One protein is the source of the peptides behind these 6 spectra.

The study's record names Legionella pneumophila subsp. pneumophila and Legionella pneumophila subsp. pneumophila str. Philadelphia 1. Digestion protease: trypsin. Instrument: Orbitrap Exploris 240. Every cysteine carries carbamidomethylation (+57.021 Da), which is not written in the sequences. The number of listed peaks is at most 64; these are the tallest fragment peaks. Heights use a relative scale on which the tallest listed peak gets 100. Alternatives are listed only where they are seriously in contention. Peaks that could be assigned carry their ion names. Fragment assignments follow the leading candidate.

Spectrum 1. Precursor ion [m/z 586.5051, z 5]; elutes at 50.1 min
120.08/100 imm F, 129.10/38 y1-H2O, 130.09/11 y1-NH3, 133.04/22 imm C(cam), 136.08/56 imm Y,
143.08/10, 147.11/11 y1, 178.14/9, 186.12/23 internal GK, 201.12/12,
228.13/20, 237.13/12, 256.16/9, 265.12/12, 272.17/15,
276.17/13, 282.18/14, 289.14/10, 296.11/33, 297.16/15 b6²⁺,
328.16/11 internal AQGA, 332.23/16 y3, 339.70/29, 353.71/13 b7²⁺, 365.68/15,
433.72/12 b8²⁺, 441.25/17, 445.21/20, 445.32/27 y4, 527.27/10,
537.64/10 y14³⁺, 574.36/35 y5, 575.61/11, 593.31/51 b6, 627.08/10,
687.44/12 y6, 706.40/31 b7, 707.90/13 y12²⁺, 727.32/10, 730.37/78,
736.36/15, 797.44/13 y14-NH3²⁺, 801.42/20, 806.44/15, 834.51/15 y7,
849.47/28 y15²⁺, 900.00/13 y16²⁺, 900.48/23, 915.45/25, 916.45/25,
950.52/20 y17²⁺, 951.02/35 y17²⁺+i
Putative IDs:
1) KHAQGAICYTTSPVHTLDNFLELGKK (0.99)

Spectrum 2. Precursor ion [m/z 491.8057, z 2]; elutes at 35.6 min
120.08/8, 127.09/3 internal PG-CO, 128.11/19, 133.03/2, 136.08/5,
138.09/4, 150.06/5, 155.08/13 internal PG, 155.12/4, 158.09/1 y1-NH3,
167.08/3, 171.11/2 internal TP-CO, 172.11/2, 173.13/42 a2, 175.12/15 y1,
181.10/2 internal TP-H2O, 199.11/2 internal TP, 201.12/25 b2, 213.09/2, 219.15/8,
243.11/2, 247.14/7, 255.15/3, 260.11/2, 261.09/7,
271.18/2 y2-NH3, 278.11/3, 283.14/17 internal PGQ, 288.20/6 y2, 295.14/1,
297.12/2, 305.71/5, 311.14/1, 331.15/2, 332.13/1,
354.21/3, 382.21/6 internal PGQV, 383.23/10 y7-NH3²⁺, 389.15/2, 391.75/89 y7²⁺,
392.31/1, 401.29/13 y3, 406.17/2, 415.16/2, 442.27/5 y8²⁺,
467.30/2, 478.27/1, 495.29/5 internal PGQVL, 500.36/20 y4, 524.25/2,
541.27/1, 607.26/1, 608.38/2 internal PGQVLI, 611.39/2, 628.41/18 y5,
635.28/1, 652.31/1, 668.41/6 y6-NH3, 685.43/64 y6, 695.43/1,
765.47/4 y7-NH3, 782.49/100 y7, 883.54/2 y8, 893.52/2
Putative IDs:
1) VTPGQVLIR (0.99)

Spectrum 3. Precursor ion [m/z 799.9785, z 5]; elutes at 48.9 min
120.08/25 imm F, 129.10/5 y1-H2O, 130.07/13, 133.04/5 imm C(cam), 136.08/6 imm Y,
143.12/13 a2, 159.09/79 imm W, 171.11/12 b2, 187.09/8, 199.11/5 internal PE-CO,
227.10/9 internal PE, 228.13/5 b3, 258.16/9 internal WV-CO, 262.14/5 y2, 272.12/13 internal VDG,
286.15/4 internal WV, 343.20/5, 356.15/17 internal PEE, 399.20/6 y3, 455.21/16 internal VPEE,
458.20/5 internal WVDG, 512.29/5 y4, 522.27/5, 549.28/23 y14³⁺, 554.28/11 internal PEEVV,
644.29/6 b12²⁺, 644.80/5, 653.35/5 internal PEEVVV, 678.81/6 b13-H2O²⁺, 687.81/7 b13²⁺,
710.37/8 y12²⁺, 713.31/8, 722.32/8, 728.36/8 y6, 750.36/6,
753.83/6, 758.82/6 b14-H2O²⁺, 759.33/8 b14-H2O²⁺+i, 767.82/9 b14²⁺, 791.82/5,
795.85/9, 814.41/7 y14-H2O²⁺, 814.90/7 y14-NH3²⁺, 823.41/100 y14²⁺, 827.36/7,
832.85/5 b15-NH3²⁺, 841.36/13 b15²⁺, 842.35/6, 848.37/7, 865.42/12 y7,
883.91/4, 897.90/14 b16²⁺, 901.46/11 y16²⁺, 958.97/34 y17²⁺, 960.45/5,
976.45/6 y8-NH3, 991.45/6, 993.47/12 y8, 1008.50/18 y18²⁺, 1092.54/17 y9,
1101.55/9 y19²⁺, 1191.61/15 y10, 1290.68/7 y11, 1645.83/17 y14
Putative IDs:
1) VAGYGM(+15.99)IEHGQQSCFLWVDGVPEEVVVQHSELHDK (0.98)

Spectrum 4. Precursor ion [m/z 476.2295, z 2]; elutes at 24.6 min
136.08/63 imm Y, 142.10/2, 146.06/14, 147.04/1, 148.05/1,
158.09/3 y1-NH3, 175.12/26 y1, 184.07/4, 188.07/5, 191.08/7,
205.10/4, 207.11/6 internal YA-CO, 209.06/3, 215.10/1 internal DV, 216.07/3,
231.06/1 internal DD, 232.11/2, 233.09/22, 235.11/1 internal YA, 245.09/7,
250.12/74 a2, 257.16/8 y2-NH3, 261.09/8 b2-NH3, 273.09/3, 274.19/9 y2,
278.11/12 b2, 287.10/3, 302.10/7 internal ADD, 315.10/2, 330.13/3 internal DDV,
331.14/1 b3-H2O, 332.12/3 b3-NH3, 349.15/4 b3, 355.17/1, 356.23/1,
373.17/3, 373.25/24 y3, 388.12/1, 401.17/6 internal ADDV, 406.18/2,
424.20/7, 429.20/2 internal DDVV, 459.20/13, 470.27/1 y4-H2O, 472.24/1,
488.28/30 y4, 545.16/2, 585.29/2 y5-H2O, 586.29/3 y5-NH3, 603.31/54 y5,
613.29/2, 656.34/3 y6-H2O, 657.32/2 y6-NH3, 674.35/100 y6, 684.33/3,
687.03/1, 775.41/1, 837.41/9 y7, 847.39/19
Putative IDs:
1) NYADDVVR (0.99)

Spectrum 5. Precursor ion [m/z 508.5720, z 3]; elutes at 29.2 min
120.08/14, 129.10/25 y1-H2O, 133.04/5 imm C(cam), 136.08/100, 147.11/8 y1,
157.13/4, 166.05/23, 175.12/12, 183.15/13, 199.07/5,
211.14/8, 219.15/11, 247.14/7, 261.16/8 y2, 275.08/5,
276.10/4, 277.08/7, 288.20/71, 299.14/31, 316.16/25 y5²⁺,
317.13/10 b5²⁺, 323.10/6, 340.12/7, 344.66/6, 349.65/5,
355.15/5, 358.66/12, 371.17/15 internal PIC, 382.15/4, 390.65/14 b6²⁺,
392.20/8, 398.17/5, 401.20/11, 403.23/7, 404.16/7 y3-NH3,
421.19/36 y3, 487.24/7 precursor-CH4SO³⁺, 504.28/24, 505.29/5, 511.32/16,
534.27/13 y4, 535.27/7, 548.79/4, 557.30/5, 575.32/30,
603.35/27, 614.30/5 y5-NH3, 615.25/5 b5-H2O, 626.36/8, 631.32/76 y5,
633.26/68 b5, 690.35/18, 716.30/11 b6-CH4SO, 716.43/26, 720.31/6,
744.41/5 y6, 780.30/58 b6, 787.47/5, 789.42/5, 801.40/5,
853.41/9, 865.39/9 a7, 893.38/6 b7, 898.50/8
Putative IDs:
1) MRTEDM(+15.99)LPICNK (0.99)

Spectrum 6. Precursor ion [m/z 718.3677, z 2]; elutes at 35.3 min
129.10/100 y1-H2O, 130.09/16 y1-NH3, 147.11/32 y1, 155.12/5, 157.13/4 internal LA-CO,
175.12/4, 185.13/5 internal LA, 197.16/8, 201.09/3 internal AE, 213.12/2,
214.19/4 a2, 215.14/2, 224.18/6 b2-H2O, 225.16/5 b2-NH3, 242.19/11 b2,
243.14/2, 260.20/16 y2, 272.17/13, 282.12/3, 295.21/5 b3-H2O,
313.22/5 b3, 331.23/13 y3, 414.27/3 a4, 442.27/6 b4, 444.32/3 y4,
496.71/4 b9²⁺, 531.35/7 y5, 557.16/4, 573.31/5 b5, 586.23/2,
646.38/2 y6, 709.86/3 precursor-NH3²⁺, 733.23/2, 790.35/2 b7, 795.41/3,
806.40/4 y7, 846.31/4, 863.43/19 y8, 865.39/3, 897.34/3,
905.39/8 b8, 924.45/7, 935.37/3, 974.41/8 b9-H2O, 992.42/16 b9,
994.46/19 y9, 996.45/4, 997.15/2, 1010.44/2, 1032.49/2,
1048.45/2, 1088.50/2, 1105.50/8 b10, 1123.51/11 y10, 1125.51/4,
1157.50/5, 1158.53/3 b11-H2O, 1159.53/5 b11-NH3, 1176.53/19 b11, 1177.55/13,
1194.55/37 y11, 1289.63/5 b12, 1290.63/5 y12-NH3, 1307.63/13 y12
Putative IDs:
1) KLAEMGCDSIAIK (0.99)

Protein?
Oxaloacetate decarboxylase alpha subunit (lpg0466, Q5ZYA6, Legionella pneumophila).

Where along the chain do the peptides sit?
MRTEDMLPICNK (29-40), NYADDVVR (98-105), KHAQGAICYTTSPVHTLDNFLELGKK (143-168), KLAEMGCDSIAIK (168-180), VAGYGMIEHGQQSCFLWVDGVPEEVVVQHSELHDK (485-519), VTPGQVLIR (590-598).

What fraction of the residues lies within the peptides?
Together they cover 102 out of 602 residues (17%).